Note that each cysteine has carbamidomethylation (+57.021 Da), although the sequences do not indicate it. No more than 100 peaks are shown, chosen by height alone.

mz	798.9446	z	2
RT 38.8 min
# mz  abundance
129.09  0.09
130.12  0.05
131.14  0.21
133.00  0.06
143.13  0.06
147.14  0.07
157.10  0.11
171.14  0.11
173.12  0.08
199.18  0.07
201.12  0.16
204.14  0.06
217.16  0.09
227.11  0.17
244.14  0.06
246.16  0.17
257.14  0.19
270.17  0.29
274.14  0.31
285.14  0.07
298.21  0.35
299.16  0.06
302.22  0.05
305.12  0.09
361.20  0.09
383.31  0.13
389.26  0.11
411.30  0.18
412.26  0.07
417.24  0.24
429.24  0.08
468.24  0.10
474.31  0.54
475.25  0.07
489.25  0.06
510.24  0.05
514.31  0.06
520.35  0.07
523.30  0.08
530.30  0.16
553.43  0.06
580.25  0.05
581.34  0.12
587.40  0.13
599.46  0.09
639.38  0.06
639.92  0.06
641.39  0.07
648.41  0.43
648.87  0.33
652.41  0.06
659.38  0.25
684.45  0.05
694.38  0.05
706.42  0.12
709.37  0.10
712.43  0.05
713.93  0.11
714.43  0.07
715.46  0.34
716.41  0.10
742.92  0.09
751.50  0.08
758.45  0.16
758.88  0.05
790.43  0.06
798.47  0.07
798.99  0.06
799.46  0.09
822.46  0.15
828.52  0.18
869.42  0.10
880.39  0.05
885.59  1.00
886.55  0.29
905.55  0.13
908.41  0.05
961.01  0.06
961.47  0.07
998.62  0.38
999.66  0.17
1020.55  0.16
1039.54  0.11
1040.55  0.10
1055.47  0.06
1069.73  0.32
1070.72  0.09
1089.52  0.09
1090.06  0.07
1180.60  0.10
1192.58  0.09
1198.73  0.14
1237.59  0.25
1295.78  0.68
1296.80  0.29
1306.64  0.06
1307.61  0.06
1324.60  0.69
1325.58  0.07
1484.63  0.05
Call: GLMPEAIGIQIPTTR
Match confidence: 0.99
Molecular formula: C70H121N19O21S | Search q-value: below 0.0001 | Neutral mass: 1595.875 Da | Stretches of unproven order: G1-L2, P12-R15
Peak identities:
* 885.59 = y(8)
* 1295.78 = y(12)
* 474.31 = y(4)
* 648.41 = y(12)^2
* 998.62 = y(9)
* 715.46 = y(6)
* 1069.73 = y(10)
* 274.14 = a(3)
* 1296.80 = y(12) iso1
* 886.55 = y(8) iso1
* 828.52 = y(7)
* 999.66 = y(9) iso1
* 1198.73 = y(11)
* 587.40 = y(5)
* 581.34 = b(6)-H2O
* 157.10 = y(1)-H2O
* 713.93 = y(13)^2
* 171.14 = b(2)
* 716.41 = y(6) iso1
* 1070.72 = y(10) iso1
* 599.46 = b(6)
* 751.50 = b(8)-H2O
* 475.25 = y(4) iso1
* 285.14 = b(3)-NH3
* 143.13 = a(2)
* 684.45 = a(7)
* 694.38 = b(7)-H2O
* 712.43 = b(7)
* 302.22 = b(3)
* 510.24 = b(5)-H2O

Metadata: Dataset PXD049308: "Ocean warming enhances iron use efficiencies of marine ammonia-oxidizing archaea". Taxonomy: Nitrosopumilus maritimus SCM1. Experimental condition: strain: SCM1; material: whole cells; medium: trace metal clean medium with 1 mM ammonia. Proteins were subjected to digestion with trypsin. Which instrument? Orbitrap Fusion. Fragment tolerance: 0.5 m/z.